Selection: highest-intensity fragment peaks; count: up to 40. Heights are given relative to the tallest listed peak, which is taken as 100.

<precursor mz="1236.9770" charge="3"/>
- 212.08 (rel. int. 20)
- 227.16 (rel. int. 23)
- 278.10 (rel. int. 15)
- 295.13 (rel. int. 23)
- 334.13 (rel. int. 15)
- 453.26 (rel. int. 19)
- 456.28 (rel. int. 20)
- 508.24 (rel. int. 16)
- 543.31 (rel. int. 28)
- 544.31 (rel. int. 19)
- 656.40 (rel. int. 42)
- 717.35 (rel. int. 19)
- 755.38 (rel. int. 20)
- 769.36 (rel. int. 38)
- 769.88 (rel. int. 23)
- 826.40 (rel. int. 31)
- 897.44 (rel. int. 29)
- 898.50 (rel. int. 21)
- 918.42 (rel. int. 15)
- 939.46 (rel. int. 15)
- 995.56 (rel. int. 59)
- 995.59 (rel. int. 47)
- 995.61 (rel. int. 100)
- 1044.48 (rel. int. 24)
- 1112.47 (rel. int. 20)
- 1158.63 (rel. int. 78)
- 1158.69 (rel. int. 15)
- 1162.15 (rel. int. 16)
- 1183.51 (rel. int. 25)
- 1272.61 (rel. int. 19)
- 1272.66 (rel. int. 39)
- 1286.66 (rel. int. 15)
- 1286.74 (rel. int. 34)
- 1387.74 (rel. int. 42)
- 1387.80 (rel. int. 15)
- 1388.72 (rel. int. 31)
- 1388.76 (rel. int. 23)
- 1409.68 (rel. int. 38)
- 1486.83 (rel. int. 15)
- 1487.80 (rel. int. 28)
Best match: LLAEAFDHFVEHKLINPTFVTQYPIEISPLAR
Certainty: 0.60
Other possibilities: LLAEAFDHFVEHQLINPTFVTQYPIEISPLAR (0.35)
The evidence is split between these peptides.
Observed mass: 3707.909 Da
Ions assigned for the first candidate:
- 212.08 (rel. int. 20) (unknown)
- 227.16 (rel. int. 23) (b2)
- 278.10 (rel. int. 15) (unknown)
- 295.13 (rel. int. 23) (unknown)
- 334.13 (rel. int. 15) (unknown)
- 453.26 (rel. int. 19) (unknown)
- 456.28 (rel. int. 20) (y4)
- 508.24 (rel. int. 16) (unknown)
- 543.31 (rel. int. 28) (y5)
- 544.31 (rel. int. 19) (unknown)
- 656.40 (rel. int. 42) (y6)
- 717.35 (rel. int. 19) (unknown)
- 755.38 (rel. int. 20) (unknown)
- 769.36 (rel. int. 38) (b13^2)
- 769.88 (rel. int. 23) (unknown)
- 826.40 (rel. int. 31) (b14^2)
- 897.44 (rel. int. 29) (b8)
- 898.50 (rel. int. 21) (y8)
- 918.42 (rel. int. 15) (unknown)
- 939.46 (rel. int. 15) (b16^2)
- 995.56 (rel. int. 59) (unknown)
- 995.59 (rel. int. 47) (unknown)
- 995.61 (rel. int. 100) (y9)
- 1044.48 (rel. int. 24) (b9)
- 1112.47 (rel. int. 20) (b19^2)
- 1158.63 (rel. int. 78) (y10)
- 1158.69 (rel. int. 15) (unknown)
- 1162.15 (rel. int. 16) (unknown)
- 1183.51 (rel. int. 25) (unknown)
- 1272.61 (rel. int. 19) (unknown)
- 1272.66 (rel. int. 39) (b11)
- 1286.66 (rel. int. 15) (unknown)
- 1286.74 (rel. int. 34) (y11)
- 1387.74 (rel. int. 42) (y12)
- 1387.80 (rel. int. 15) (unknown)
- 1388.72 (rel. int. 31) (unknown)
- 1388.76 (rel. int. 23) (unknown)
- 1409.68 (rel. int. 38) (b12)
- 1486.83 (rel. int. 15) (y13)
- 1487.80 (rel. int. 28) (unknown)

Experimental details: Sample conditions: organism: Helicobacter pylori. Digested with trypsin. Fragment tolerance: 0.5 m/z.